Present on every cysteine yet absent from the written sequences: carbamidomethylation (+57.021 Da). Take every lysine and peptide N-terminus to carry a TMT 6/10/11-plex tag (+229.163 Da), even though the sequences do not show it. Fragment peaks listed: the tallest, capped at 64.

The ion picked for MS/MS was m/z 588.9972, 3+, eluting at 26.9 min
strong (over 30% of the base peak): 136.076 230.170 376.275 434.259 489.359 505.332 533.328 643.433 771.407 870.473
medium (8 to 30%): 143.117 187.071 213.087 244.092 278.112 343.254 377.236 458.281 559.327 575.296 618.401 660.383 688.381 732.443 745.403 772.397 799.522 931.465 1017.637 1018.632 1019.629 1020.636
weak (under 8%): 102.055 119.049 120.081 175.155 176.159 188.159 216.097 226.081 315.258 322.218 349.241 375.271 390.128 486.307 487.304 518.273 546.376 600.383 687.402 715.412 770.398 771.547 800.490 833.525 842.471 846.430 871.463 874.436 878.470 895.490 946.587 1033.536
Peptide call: LDTPDVYNELK, very high, 99%
Mods: only the fixed ones
Cleavages seen: 9 of 10
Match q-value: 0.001
Protein match: Tripeptidyl-peptidase 2 (TPP2, A0A1D5P774)
Protein positions: 1105-1115
Protein's organism: Gallus gallus
Precursor neutral mass: 1763.970 Da
Order taken from the database: P4-D5
What each peak is: 771.41 [b5]; 376.28 [y1]; 136.08 [imm(Y)]; 230.17 [intact tag]; 489.36 [y2]; 870.47 [b6]; 559.33 [b3]; 732.44 [y4]; 458.28 [b2]; 244.09 [internal-NE]; 618.40 [y3]; 343.25 [b1]; 213.09 [internal-PD]; 278.11 [internal-YN]; 715.41 [y4-NH3]; 102.06 [imm(E)]; 315.26 [a1]; 226.08 [internal-NE-H2O]; 216.10 [internal-NE-CO]; 1033.54 [b7]

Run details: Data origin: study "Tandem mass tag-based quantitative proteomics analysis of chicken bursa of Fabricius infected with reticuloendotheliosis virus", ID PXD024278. The sample originates from Gallus gallus. The sample: strain: specific-pathogen-free chicken; material: bursa of Fabricius; fraction: 8. Protein cleavage by trypsin. The measurements used Q Exactive Plus as the mass spectrometer and HCD for fragmentation.